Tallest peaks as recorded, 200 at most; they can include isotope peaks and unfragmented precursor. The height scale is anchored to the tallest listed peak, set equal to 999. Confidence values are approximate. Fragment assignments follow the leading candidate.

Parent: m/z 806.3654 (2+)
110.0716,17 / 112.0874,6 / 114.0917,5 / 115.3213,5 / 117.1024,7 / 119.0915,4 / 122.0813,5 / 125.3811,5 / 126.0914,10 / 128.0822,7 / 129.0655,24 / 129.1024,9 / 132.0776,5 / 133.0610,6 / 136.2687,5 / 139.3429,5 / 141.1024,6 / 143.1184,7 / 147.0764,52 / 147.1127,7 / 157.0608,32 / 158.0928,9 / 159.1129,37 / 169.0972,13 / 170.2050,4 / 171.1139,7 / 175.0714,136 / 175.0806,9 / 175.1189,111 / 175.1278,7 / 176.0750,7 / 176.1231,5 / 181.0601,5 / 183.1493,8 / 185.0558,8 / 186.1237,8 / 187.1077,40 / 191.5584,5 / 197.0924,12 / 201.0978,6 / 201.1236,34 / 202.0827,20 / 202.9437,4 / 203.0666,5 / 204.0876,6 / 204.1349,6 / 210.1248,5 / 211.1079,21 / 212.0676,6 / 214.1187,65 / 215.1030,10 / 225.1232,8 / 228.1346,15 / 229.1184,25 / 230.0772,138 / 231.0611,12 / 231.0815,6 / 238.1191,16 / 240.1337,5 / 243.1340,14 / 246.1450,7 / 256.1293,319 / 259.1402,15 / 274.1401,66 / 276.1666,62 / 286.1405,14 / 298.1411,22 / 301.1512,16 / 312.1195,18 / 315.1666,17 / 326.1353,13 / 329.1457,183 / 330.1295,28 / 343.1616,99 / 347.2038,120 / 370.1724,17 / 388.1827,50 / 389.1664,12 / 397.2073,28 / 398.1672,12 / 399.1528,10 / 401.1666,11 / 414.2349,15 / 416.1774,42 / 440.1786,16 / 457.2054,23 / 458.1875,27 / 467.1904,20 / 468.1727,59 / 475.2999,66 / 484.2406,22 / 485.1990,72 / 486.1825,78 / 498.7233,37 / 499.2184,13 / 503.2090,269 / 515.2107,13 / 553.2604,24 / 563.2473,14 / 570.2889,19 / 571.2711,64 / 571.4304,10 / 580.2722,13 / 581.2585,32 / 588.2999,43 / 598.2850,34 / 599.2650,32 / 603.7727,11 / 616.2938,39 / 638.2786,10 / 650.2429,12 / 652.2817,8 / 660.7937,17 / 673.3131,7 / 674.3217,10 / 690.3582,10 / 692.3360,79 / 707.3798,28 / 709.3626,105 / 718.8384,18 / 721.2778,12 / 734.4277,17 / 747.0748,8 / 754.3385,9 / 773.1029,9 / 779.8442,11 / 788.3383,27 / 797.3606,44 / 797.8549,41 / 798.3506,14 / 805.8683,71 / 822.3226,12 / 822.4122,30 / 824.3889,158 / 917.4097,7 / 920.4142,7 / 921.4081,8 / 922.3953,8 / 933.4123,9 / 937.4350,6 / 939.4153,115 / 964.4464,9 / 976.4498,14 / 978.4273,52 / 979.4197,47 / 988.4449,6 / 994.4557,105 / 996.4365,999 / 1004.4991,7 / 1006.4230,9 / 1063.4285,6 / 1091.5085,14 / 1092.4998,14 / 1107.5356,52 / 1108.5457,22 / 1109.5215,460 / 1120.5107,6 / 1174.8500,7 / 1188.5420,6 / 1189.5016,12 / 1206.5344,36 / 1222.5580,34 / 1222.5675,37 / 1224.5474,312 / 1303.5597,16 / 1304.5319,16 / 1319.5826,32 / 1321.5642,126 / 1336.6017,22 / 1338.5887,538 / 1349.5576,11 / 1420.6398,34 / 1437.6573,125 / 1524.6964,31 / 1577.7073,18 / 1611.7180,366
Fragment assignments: none made
Proposed peptide: no peptide assigned
Neutral mass: 1610.716 Da

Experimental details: The biological material was derived from Homo sapiens. Recorded for this sample: strain: HEK293T; material: cell lysate pulldown; extract: neutravidin affinity pulldown. Digestion enzyme: trypsin. Instrument of acquisition: Orbitrap Exploris 480. Charge deconvolution was applied to those fragments whose charge was readable.